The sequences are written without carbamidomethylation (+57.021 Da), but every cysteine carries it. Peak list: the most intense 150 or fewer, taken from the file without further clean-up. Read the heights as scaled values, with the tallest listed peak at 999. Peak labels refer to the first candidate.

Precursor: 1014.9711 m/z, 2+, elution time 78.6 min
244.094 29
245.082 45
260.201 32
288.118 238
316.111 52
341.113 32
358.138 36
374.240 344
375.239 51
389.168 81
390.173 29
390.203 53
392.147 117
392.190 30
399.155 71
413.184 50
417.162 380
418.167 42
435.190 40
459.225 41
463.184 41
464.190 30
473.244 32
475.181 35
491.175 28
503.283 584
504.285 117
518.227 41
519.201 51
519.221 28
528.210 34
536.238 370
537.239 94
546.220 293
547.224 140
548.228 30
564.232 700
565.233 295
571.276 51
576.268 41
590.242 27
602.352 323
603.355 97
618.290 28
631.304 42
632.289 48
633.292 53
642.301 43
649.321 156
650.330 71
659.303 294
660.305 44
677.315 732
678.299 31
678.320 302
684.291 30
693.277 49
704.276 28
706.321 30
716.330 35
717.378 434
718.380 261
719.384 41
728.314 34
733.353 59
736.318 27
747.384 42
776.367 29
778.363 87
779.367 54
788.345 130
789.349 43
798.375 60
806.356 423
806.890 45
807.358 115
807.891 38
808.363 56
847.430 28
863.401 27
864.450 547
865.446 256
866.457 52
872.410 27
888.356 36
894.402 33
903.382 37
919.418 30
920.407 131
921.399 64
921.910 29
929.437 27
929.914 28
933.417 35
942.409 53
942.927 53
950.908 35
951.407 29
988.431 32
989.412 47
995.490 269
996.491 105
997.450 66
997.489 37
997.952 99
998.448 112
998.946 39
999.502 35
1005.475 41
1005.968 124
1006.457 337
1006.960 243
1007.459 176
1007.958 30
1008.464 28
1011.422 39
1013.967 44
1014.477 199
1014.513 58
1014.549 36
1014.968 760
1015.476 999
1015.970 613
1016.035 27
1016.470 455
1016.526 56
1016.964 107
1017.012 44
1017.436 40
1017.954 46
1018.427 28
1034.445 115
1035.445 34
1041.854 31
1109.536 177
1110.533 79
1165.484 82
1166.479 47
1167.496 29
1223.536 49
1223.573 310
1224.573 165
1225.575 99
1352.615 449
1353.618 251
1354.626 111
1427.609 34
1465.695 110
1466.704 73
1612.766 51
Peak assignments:
y3 +NIK	374.240
y4 +E	503.283
y5 +V	602.352
y6 +D	717.378
y7 +F	864.450
y8 +M	995.490
y9 +N	1109.536
y10 +N	1223.573
y11 +E	1352.615
y12 +I	1465.695
y12 2+	733.353
y13 +F	1612.766
y13 2+	806.890
b3 +TAD	288.118
b4 +E	417.162
b5 +F	564.232
b6 +I	677.315
b7 +E	806.356
b8 +N	920.407
b9 +N	1034.445
b10 +M	1165.484
y7-NH3	847.430
y13-NH3 2+	798.375
b4-H2O	399.155
b5-H2O	546.220
b6-H2O	659.303
b7-H2O	788.345
b8-NH3	903.382
a4	389.168
a5	536.238
a6	649.321
a7	778.363
parent-H2O 2+	1005.968
parent-NH3 2+	1006.457
parent 2+	1014.968
internal-EN	244.094
internal-ENN	358.138
internal-EFI	390.203
internal-DEF	392.147
internal-ADEF	463.184
a4 M+1	390.173
b4 M+1	418.167
y4 M+1	504.285
a5 M+1	537.239
b5-H2O M+1	547.224
b5-H2O M+2	548.228
b5 M+1	565.233
y5 M+1	603.355
a6 M+1	650.330
b6-H2O M+1	660.305
b6 M+1	678.320
y6 M+1	718.380
y6 M+2	719.384
a7 M+1	779.367
b7-H2O M+1	789.349
b7 M+1	807.358
b7 M+2	808.363
y7 M+1	865.446
y8 M+1	996.491
y8 M+2	997.489
parent-NH3 2+ M+1	1006.960
parent-NH3 2+ M+2	1007.459
parent-NH3 2+ M+3	1007.958
parent 2+ M+1	1015.476
parent 2+ M+2	1015.970
parent 2+ M+3	1016.470
b9 M+1	1035.445
y9 M+1	1110.533
b10 M+1	1166.479
y10 M+1	1224.573
y10 M+2	1225.575
y11 M+1	1353.618
y11 M+2	1354.626
y12 M+1	1466.704
Candidate peptides: {"TADEFIENNMFDVENIK": "99%"}
Formula: C88H133N21O32S; Theoretical neutral mass: 2027.9146 Da; Mass error: +6.4 ppm; Backbone bonds with an ion: 12 of 16; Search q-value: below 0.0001; Residues whose order the peaks leave open: T1-D3, N15-K17

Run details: Species sampled: Adineta vaga. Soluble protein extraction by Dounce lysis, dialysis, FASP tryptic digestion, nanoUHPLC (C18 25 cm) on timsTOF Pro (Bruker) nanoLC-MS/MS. The protease used was trypsin. The instrument in this experiment was timsTOF Pro.